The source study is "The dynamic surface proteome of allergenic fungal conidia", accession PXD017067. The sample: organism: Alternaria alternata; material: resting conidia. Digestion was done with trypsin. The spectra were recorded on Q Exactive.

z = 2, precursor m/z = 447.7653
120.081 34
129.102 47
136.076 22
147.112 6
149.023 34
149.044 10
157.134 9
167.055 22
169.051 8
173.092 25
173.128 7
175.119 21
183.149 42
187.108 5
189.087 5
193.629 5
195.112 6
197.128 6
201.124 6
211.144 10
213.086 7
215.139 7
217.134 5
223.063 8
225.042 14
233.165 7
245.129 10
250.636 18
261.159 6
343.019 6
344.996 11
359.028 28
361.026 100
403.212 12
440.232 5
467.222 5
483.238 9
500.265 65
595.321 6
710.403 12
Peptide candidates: {"LAPIPPMR": "likely, 75%", "LAPLPPMR": "long shot, 25%"}
Measured neutral mass: 893.516 Da
Peak labels, assuming the first:
| m/z | ion |
|---|---|
| 500.265 | y4 |
| 175.119 | y1 |
| 250.636 | y4^2 |
| 403.212 | y3 |
| 710.403 | y6 |
| 157.134 | a2 |
| 483.238 | y4-NH3 |